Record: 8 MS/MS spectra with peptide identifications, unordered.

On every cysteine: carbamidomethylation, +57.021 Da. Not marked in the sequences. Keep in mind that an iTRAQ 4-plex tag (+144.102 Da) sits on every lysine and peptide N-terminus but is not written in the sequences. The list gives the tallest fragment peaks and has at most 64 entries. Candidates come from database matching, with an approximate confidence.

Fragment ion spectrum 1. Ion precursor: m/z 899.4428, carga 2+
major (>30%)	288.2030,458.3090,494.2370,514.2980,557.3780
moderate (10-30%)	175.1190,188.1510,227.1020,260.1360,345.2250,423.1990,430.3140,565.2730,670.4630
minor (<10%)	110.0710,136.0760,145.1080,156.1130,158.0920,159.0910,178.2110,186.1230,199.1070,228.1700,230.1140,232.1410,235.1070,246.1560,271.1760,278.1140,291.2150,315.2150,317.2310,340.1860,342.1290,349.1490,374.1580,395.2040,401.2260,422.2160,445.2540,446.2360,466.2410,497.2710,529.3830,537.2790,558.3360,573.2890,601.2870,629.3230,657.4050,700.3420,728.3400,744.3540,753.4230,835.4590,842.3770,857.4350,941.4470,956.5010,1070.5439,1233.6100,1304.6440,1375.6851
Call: DYAAYNVLDDPELR (secure, 99%)
Ion assignments:
* 514.30 = y4
* 494.24 = b3
* 288.20 = y2
* 260.14 = b1
* 565.27 = b4
* 175.12 = y1
* 423.20 = b2
* 227.10 = int. PE
* 497.27 = y4-NH3
* 466.24 = a3
* 629.32 = y5
* 395.20 = a2
* 842.38 = b6
* 136.08 = imm Y
* 232.14 = a1
* 271.18 = y2-NH3
* 158.09 = y1-NH3
* 728.34 = b5
* 145.11 = cleaved tag
* 278.11 = int. YN
* 857.44 = y7
* 199.11 = int. PE-CO
* 700.34 = a5
* 1070.54 = y9
* 1304.64 = y11
* 1233.61 = y10
* 941.45 = b7
* 235.11 = int. YA
* 1375.69 = y12
* 537.28 = a4
* 340.19 = int. PEL
* 349.15 = int. AYN
* 342.13 = int. DPE
* 744.35 = y6
* 956.50 = y8

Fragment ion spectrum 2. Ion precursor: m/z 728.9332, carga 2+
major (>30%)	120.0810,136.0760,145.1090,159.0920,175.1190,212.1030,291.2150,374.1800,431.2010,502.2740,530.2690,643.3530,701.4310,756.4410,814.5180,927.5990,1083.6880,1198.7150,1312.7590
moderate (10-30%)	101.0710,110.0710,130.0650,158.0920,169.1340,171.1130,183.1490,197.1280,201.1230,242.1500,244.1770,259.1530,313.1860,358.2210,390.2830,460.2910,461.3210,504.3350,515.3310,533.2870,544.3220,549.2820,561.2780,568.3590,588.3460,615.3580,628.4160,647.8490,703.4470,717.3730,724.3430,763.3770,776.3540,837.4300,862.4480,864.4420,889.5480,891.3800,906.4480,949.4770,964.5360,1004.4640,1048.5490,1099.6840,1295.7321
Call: NDGVLLLQALTR (secure, 99%)
Ion assignments:
* 1083.69 = y10
* 927.60 = y8
* 530.27 = b4
* 175.12 = y1
* 145.11 = cleaved tag
* 643.35 = b5
* 502.27 = a4
* 814.52 = y7
* 701.43 = y6
* 374.18 = b2
* 431.20 = b3
* 1198.72 = y11
* 756.44 = b6
* 259.15 = b1
* 615.36 = a5
* 588.35 = y5
* 313.19 = int. LQA
* 158.09 = y1-NH3
* 101.07 = imm Q
* 460.29 = y4

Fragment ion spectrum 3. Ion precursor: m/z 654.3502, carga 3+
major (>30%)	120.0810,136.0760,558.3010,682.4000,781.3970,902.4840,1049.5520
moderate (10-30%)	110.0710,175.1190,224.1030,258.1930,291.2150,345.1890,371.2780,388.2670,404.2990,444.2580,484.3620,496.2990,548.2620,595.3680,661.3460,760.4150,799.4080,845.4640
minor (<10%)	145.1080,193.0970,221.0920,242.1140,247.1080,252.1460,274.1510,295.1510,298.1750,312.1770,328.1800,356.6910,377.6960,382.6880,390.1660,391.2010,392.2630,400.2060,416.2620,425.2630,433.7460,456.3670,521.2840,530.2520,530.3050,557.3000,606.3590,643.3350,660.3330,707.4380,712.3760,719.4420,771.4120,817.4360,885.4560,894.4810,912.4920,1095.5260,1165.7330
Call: EAVNPGSLFGYSVALHR (secure, 99%)
Ion assignments:
* 558.30 = b4
* 902.48 = y8
* 120.08 = imm F
* 781.40 = b7-H2O
* 1049.55 = y9
* 682.40 = y6
* 136.08 = imm Y
* 444.26 = b3
* 175.12 = y1
* 799.41 = b7
* 496.30 = y4
* 845.46 = y7
* 224.10 = int. PGS-H2O
* 110.07 = imm H
* 595.37 = y5
* 345.19 = b2
* 712.38 = b6
* 312.18 = y2
* 295.15 = y2-NH3
* 145.11 = cleaved tag
* 894.48 = b8-H2O
* 416.26 = a3
* 425.26 = y3
* 193.10 = int. GY-CO
* 274.15 = b1
* 242.11 = int. PGS
* 912.49 = b8
* 771.41 = a7
* 530.31 = a4
* 221.09 = int. GY
* 885.46 = y8-NH3

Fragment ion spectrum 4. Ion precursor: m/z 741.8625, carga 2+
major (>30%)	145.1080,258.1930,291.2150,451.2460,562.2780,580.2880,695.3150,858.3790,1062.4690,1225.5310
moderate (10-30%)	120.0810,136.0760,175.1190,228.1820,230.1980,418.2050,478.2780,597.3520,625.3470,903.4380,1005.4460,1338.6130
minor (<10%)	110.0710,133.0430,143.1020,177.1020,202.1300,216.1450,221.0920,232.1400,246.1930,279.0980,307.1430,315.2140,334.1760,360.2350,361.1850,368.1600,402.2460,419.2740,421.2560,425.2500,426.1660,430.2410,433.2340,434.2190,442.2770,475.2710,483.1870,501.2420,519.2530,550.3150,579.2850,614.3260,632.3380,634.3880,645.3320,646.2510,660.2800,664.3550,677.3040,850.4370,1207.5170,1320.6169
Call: IYGFYDECK (secure, 99%)
Ion assignments:
* 145.11 = cleaved tag
* 451.25 = y2
* 291.22 = y1
* 580.29 = y3
* 1225.53 = y8
* 1062.47 = y7
* 562.28 = y3-H2O
* 695.32 = y4
* 858.38 = y5
* 258.19 = b1
* 230.20 = a1
* 478.28 = b3
* 597.35 = a4
* 136.08 = imm Y
* 625.35 = b4
* 1005.45 = y6
* 903.44 = b6
* 120.08 = imm F
* 421.26 = b2
* 368.16 = int. YGF
* 434.22 = y2-NH3
* 1207.52 = y8-H2O
* 279.10 = int. YD
* 426.17 = int. FYD
* 677.30 = y4-H2O
* 221.09 = int. YG
* 133.04 = imm C(cam)
* 483.19 = int. GFYD
* 433.23 = y2-H2O

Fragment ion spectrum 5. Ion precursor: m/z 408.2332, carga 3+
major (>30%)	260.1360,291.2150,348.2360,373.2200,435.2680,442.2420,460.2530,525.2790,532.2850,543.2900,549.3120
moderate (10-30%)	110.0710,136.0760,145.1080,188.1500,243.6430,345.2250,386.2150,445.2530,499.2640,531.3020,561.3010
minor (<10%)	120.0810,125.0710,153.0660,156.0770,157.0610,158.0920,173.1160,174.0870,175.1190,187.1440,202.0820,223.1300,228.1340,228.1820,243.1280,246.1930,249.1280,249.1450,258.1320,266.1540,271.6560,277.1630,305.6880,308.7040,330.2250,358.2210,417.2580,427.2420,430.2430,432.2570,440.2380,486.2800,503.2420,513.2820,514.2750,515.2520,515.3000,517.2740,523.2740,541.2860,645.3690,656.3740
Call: DISTLNSGK (secure, 99%)
Ion assignments:
* 260.14 = b1
* 348.24 = y2
* 442.24 = b3-H2O
* 435.27 = y3
* 373.22 = b2
* 543.29 = b4-H2O
* 291.22 = y1
* 532.29 = y4-NH3
* 460.25 = b3
* 549.31 = y4
* 345.23 = a2
* 145.11 = cleaved tag
* 561.30 = b4
* 531.30 = y4-H2O
* 417.26 = y3-H2O
* 432.26 = a3
* 645.37 = y5-NH3
* 174.09 = int. NS-CO
* 656.37 = b5-H2O
* 228.13 = int. LN
* 266.15 = y4-H2O++
* 202.08 = int. NS
* 330.23 = y2-H2O

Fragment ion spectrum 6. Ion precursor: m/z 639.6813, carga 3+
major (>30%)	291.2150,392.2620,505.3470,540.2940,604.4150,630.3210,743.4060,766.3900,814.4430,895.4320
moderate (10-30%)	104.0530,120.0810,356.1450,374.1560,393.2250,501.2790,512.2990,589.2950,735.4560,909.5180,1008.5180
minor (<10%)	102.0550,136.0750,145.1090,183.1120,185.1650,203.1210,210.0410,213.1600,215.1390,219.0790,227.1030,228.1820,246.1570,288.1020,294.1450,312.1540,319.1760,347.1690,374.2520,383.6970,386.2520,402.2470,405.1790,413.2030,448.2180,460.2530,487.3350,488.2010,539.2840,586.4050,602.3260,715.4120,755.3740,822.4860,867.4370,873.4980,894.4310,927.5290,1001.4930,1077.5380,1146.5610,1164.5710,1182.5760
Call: TFFPEEISSMVLTK (secure, 99%)
Ion assignments:
* 540.29 = b3
* 392.26 = y2
* 895.43 = b6
* 505.35 = y3
* 291.22 = y1
* 766.39 = b5
* 604.42 = y4
* 512.30 = a3
* 393.23 = b2
* 120.08 = imm F
* 356.15 = int. PEE
* 909.52 = y7
* 735.46 = y5
* 104.05 = imm M
* 1008.52 = b7
* 102.06 = imm E
* 822.49 = y6
* 227.10 = int. PE
* 1164.57 = b9-H2O
* 867.44 = a6
* 487.34 = y3-H2O
* 145.11 = cleaved tag
* 246.16 = b1
* 185.17 = int. VL-CO
* 1077.54 = b8-H2O
* 586.41 = y4-H2O
* 213.16 = int. VL
* 1182.58 = b9
* 215.14 = int. LT
* 405.18 = int. SSMV
* 219.08 = int. SM
* 374.25 = y2-H2O

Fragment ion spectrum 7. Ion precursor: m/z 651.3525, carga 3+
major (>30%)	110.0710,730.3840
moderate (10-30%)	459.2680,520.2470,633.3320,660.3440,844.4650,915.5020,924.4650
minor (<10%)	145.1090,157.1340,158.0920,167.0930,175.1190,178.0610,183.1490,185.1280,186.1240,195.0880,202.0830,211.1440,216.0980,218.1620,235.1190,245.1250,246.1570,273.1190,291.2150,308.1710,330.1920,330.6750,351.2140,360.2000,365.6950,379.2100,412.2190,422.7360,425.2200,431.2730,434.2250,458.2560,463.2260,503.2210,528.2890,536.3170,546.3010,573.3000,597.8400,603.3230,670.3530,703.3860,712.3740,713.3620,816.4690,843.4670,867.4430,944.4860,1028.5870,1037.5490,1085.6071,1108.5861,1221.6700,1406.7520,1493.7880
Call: TNVSGGAIALGHPLGGSGSR (secure, 99%)
Ion assignments:
* 730.38 = y8
* 110.07 = imm H
* 844.47 = b8
* 660.34 = b6
* 924.47 = y10
* 915.50 = b9
* 520.25 = y6
* 633.33 = y7
* 459.27 = b3
* 167.09 = int. GH-CO
* 1108.59 = y12
* 360.20 = b2
* 1037.55 = y11
* 431.27 = a3
* 183.15 = int. PL-CO
* 175.12 = y1
* 867.44 = y9
* 712.37 = y8-H2O
* 1085.61 = b11
* 546.30 = b4
* 425.22 = y9-H2O++
* 365.70 = y8++
* 195.09 = int. GH
* 1028.59 = b10
* 145.11 = cleaved tag
* 218.16 = a1
* 603.32 = b5
* 246.16 = b1
* 528.29 = b4-H2O
* 434.23 = y9++
* 273.12 = int. SGGA
* 235.12 = int. HP
* 463.23 = y5
* 503.22 = y6-NH3
* 816.47 = a8
* 211.14 = int. PL
* 308.17 = int. LGH
* 245.13 = y2-NH3
* 1493.79 = y17
* 1221.67 = y13
* 158.09 = y1-NH3
* 1406.75 = y16
* 185.13 = int. AI
* 202.08 = int. SGG
* 412.22 = int. PLGGS
* 157.13 = int. AI-CO
* 379.21 = int. ALGH

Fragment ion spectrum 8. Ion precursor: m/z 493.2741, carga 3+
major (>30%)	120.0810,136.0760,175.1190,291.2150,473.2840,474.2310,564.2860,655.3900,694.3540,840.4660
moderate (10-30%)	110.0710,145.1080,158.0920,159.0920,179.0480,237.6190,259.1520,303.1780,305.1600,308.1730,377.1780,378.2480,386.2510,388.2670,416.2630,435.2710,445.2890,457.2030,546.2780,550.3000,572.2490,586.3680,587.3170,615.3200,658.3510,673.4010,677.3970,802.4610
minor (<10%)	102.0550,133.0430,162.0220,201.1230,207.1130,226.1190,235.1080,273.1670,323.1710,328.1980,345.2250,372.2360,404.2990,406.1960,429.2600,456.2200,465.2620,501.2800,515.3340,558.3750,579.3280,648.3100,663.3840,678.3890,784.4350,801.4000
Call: VTAGISFAIPSDR (secure, 99%)
Ion assignments:
* 474.23 = y4
* 120.08 = imm F
* 175.12 = y1
* 473.28 = b4
* 655.39 = b6-H2O
* 145.11 = cleaved tag
* 416.26 = b3
* 673.40 = b6
* 586.37 = b5
* 658.35 = y6
* 587.32 = y5
* 237.62 = y4++
* 802.46 = b7-H2O
* 445.29 = a4
* 457.20 = y4-NH3
* 377.18 = y3
* 388.27 = a3
* 158.09 = y1-NH3
* 207.11 = int. SF-CO
* 345.23 = b2
* 201.12 = int. IS
* 558.38 = a5
* 235.11 = int. SF
* 456.22 = y4-H2O

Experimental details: The sample originates from Mus musculus. Conditions of this sample: material: sperm; itraq mix: Cmtm4 knockout and wild type. Protein cleavage by trypsin. Acquisition instrument: Q Exactive.